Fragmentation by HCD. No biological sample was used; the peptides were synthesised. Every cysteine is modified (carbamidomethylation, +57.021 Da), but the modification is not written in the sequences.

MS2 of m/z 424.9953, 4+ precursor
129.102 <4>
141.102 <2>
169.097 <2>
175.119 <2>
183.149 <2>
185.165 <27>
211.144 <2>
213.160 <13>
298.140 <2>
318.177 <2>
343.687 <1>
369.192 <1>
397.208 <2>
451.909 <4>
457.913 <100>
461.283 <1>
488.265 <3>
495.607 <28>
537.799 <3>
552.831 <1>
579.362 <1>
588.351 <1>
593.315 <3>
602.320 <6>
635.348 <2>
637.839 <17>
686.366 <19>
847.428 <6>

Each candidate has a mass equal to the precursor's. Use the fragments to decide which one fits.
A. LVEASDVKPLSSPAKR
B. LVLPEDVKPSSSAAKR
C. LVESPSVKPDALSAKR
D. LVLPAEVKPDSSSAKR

LVLPAEVKPDSSSAKR, listed as D. How many b and y ions match? 3 for A, 6 for B, 4 for C and 13 for D.

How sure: 99%
Peak assignments: 175.119 -> y1; 461.283 -> y4; 635.348 -> y6; 318.177 -> y6²⁺; 847.428 -> y8; 488.265 -> y9²⁺; 537.799 -> y10²⁺; 602.320 -> y11²⁺; 637.839 -> y12²⁺; 686.366 -> y13²⁺; 457.913 -> y13³⁺; 343.687 -> y13⁴⁺; 495.607 -> y14³⁺; 213.160 -> b2; 593.315 -> y11-H2O²⁺; 185.165 -> a2; 141.102 -> internal PA-CO; 169.097 -> internal PA; 183.149 -> internal LP-CO; 211.144 -> internal LP; 298.140 -> internal PAE; 397.208 -> internal PAEV